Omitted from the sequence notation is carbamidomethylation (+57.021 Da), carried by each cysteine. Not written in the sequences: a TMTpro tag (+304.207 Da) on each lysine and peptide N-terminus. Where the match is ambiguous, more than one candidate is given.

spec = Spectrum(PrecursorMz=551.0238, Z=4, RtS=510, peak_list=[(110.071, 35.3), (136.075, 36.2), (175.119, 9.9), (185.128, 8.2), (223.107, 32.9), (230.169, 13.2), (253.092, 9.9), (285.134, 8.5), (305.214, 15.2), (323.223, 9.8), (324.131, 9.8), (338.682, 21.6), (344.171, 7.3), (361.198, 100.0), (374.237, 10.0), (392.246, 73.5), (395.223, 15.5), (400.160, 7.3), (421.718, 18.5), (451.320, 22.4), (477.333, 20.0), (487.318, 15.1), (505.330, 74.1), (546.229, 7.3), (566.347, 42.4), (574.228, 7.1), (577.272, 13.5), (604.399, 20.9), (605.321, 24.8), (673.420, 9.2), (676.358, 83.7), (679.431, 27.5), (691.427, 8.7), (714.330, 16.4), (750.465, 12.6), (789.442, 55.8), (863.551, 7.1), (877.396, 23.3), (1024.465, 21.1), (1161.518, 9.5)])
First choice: SIVSYADHFYHTDWR
ID confidence: confident
Modified residues: only the fixed ones
Formula: C96[13C]7H142N24[15N]2O28
Calculated mass: 2200.0662 Da
Intensity explained: 56%
Bonds covered: 11 of 14
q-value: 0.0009
Protein match: Nidogen-2 (NID2, Q14112)
Location: 1320-1334
Protein's organism: Homo sapiens
Peptide ends: one end was not made by the enzyme
Fragment ions: 175.119 is y1, 361.198 is y2, 577.272 is y4, 714.330 is y5, 877.396 is y6, 1024.465 is y7, 1161.518 is y8, 392.246 is b1, 505.330 is b2, 604.399 is b3, 691.427 is b4, 344.171 is y2-NH3, 487.318 is b2-H2O, 673.420 is b4-H2O, 477.333 is a2, 253.092 is int(DH), 285.134 is int(HF), 324.131 is int(ADH), 400.160 is int(DHF), 110.071 is imm(H), 136.075 is imm(Y), 305.214 is intact tag

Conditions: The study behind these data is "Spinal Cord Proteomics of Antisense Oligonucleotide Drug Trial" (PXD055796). The specimen is from Homo sapiens. The protease here was trypsin. The measurements used Orbitrap Astral as the mass spectrometer and HCD for fragmentation.